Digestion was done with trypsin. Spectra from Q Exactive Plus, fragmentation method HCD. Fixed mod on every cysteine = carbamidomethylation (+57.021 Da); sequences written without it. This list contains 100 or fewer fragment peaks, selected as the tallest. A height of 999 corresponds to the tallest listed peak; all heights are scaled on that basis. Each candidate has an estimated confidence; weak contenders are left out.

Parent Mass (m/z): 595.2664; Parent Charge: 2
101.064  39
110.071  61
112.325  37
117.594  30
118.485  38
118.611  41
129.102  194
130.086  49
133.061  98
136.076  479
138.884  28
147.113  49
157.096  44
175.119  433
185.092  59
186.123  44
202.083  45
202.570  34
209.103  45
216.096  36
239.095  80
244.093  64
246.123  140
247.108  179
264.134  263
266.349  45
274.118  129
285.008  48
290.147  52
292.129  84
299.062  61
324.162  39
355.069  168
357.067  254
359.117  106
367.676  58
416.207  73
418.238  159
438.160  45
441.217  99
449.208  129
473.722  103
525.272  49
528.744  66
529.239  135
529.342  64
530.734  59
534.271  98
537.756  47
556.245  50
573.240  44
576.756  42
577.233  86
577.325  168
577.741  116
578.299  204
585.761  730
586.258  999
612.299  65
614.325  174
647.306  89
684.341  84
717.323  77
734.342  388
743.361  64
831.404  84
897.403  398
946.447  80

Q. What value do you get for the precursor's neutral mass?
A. Using (m/z − 1.00728) × 2, the mass is 1188.518 Da.

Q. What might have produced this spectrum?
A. DQDFKDHER
Reliability: 95%

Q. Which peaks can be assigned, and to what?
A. immonium H 110.071, y1 175.119, a2 216.096, b2 244.093, b3 359.117, y6^2 416.207, y3 441.217, y7^2 473.722, y8-H2O^2 528.744, y8-NH3^2 529.239, y8^2 537.756, y4 556.245, parent-H2O^2 586.258, y5 684.341, y6 831.404, y7 946.447
Likely co-fragmented peptide: QYYSNDKDR, charge 2, m/z 594.77; its peaks: y2 290.147, b2 292.129, y3 418.238, y5 647.306, y6 734.342, y7 897.403